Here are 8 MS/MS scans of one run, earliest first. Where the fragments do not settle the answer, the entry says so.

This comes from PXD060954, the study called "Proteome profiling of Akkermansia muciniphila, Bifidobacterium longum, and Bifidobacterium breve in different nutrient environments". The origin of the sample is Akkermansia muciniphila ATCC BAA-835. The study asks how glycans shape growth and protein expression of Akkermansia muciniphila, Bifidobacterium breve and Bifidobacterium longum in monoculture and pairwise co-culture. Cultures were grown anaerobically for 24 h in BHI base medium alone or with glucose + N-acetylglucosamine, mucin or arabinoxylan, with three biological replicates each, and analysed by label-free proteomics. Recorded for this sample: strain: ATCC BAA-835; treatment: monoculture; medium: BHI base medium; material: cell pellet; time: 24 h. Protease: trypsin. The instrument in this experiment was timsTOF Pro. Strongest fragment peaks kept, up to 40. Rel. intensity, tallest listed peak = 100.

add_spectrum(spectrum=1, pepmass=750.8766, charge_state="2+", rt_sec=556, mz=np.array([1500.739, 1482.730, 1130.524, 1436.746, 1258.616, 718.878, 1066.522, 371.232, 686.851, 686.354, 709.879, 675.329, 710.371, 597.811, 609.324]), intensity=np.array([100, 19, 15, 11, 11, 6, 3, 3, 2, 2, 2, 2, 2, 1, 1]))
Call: ELKPGTEAGM[Oxidation]QAPR (85%)
Formula: C62H105N19O22S
Theoretical neutral mass: 1499.7402 Da
Source protein: Thioredoxin domain (Amuc_0147, B2ULU7)
Termini: one end was not made by the enzyme
Fragment assignments:
371.232: b(3)+
609.324: b(6)-NH3+
675.329: y(6)+
686.354: y(13)++
686.851: y(13)++ isotope
718.878: p-CH4SO++
1066.522: y(11)-CH4SO+
1130.524: y(11)+
1258.616: y(12)+
1500.739: p+

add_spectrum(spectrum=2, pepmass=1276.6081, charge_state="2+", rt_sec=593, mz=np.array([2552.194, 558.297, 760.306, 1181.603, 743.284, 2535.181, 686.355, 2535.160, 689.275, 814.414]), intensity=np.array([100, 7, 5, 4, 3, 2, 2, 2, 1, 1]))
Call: NETENTAPATEAAAPAQAQQPATGGR (60%)
Fragment assignments:
558.297: y(6)+
686.355: y(7)+
689.275: b(6)+
743.284: b(7)-NH3+
760.306: b(7)+
814.414: y(8)+
1181.603: y(12)+
2552.194: p+

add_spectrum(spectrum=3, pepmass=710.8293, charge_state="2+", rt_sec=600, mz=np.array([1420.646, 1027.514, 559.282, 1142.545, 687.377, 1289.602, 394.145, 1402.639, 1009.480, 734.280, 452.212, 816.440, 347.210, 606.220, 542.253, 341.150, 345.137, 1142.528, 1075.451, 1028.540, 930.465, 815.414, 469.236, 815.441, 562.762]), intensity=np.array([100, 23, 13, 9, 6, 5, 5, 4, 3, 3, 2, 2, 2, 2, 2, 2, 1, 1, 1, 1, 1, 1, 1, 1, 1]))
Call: MFDPN[Deamidated]QKPDTAR (99%)
Formula: C60H93N17O21S
Theoretical neutral mass: 1419.6453 Da
Source protein: Glutamate decarboxylase (Amuc_0372, B2UN99)
Fragment assignments:
347.210: y(3)+
394.145: b(3)+
542.253: y(5)-NH3+
559.282: y(5)+
562.762: y(10)-H2O++
606.220: b(5)+
687.377: y(6)+
734.280: b(6)+
815.441: y(7)+
930.465: y(8)+
1027.514: y(9)+
1142.545: y(10)+
1289.602: y(11)+
1420.646: p+

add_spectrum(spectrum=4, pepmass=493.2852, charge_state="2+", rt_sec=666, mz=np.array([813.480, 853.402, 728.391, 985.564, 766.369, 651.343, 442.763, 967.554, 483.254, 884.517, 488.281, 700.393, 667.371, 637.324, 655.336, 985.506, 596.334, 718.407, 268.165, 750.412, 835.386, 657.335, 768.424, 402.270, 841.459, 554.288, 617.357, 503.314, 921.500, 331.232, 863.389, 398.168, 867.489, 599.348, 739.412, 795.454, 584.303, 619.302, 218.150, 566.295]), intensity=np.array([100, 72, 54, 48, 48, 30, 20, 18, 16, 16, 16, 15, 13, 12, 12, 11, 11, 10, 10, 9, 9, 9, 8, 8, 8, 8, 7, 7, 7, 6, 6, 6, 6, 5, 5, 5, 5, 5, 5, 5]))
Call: TALT[Dehydrated]NTAIAK (75%)
Fragment assignments:
218.150: y(2)+
268.165: b(3)-H2O+
331.232: y(3)+
402.270: y(4)+
442.763: y(9)++
483.254: b(5)+
503.314: y(5)+
566.295: b(6)-H2O+
584.303: b(6)+
599.348: y(6)-H2O+
617.357: y(6)+
637.324: b(7)-H2O+
655.336: b(7)+
700.393: y(7)+
750.412: b(8)-H2O+
768.424: b(8)+
813.480: y(8)+
867.489: y(9)-NH3+
884.517: y(9)+
985.564: p+

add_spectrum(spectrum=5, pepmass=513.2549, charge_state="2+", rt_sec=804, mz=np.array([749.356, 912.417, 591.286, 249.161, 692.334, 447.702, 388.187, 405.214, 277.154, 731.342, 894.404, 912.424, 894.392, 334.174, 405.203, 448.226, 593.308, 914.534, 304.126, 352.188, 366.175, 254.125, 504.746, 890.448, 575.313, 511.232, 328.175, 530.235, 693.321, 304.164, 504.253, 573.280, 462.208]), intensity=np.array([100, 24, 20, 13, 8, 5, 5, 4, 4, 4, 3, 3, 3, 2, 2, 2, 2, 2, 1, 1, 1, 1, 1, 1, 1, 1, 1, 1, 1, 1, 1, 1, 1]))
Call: LYGTWTER (99%)
Formula: C47H68N12O14
Theoretical neutral mass: 1024.4978 Da
Source protein: Outer membrane autotransporter barrel domain protein (Amuc_0687, B2UPY9)
Termini: one end was not made by the enzyme
Fragment assignments:
249.161: a(2)+
277.154: b(2)+
304.164: y(2)+
334.174: b(3)+
366.175: y(6)-H2O++
388.187: y(3)-NH3+
405.214: y(3)+
447.702: y(7)-H2O++
504.253: p-H2O++
504.746: p-NH3++
573.280: y(4)-H2O+
591.286: y(4)+
692.334: y(5)+
731.342: y(6)-H2O+
749.356: y(6)+
894.404: y(7)-H2O+
912.424: y(7)+

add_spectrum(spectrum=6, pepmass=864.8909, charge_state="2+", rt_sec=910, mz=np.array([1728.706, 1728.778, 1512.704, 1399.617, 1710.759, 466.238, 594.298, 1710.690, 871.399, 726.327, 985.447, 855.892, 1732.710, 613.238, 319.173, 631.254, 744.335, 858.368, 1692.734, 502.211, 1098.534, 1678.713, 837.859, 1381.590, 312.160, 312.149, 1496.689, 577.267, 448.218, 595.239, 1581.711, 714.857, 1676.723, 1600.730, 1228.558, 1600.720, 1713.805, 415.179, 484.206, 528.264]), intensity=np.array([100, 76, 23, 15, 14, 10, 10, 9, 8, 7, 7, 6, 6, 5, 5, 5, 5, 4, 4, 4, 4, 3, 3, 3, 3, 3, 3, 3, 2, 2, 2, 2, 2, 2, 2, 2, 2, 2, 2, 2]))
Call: ESLN[Deamidated]GELNNYQFSGR (95%)
Formula: C73H109N21O28
Theoretical neutral mass: 1727.7751 Da
Source protein: Glycoside hydrolase family 31 (Amuc_1008, B2UQU9)
Fragment assignments:
312.160: b(3)-H2O+
319.173: y(3)+
415.179: int. LN[Deamidated]GE
466.238: y(4)+
484.206: b(5)-H2O+
502.211: b(5)+
577.267: y(5)-NH3+
594.298: y(5)+
613.238: b(6)-H2O+
631.254: b(6)+
726.327: b(7)-H2O+
744.335: b(7)+
855.892: p-H2O++
858.368: b(8)+
871.399: y(7)+
985.447: y(8)+
1098.534: y(9)+
1381.590: y(12)-H2O+
1399.617: y(12)+
1512.704: y(13)+
1581.711: y(14)-H2O+
1728.778: p+

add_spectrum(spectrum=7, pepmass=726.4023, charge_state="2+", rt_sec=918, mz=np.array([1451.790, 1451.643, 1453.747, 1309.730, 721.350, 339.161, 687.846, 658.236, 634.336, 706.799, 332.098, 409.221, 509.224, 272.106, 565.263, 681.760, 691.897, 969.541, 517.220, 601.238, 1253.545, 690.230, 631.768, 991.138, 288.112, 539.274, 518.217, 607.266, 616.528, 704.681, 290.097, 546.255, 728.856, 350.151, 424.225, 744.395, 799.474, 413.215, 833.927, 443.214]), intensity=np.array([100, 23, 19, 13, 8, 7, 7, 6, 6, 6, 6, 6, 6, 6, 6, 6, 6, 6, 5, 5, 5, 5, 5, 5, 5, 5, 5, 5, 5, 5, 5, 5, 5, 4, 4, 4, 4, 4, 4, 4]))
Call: AAGIET[Dehydrated]AGANAVVIGR (25%) / AAGIE[Dehydrated]TAGANAVVIGR (15%)
Fragment assignments (top candidate):
424.225: b(5)-H2O+
799.474: y(8)+
1309.730: y(14)+
1451.790: p+

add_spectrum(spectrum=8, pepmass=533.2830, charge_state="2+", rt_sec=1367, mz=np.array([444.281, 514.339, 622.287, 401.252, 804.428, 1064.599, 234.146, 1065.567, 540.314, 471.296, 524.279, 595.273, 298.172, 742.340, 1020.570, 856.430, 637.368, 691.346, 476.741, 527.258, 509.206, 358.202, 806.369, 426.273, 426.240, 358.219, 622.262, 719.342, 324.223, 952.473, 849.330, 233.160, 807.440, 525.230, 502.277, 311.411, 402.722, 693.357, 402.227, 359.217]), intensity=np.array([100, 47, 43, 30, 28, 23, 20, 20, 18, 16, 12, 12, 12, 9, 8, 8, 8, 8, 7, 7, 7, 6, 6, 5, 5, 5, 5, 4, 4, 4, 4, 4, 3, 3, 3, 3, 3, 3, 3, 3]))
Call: LPIFC[Trioxidation]PLSK (90%)
Formula: C49H80N10O14S
Theoretical neutral mass: 1064.5576 Da
Source protein: ATP-dependent Clp protease ATP-binding subunit ClpX (clpX, B2UQZ1)
Fragment assignments:
234.146: y(2)+
298.172: int. PLS
324.223: b(3)+
426.273: y(4)-H2O+
444.281: y(4)+
471.296: b(4)+
476.741: y(8)++
509.206: int. PIFC[Trioxidation]
524.279: p-H2O++
595.273: y(5)+
622.287: b(5)+
691.346: a(6)+
719.342: b(6)+
742.340: y(6)+
952.473: y(8)+
1065.567: p+